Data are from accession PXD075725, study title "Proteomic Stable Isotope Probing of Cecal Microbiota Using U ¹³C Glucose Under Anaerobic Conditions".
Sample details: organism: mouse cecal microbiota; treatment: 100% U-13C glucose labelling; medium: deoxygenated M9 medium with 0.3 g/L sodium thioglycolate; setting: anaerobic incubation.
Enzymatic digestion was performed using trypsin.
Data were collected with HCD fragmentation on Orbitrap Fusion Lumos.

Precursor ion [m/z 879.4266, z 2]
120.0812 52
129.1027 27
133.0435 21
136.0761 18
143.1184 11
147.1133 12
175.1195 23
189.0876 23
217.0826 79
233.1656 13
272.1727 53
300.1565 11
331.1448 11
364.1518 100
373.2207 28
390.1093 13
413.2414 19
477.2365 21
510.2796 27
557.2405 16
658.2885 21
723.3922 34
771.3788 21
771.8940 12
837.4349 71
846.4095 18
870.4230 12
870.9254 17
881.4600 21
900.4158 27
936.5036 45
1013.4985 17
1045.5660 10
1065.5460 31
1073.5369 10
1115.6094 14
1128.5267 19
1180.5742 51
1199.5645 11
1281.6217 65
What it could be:
  SEFLTDEVNGGVHTPR [confident, 99%]
Mods: none; Chemical formula: C75H116N22O27; Mass error: +0.4 ppm; Explained intensity: 66%; Bond coverage: 12 of 15; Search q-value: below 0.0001; Observed mass: 1756.839 Da
Explained peaks:
mz,ion
120.0812,F immonium
175.1195,y1
189.0876,a2
217.0826,b2
272.1727,y2
364.1518,b3
373.2207,y3
477.2365,b4
510.2796,y4
723.3922,y7
837.4349,y8
870.4230,precursor-H2O^2+
870.9254,precursor-H2O^2+ iso1
936.5036,y9
1065.5460,y10
1180.5742,y11
1281.6217,y12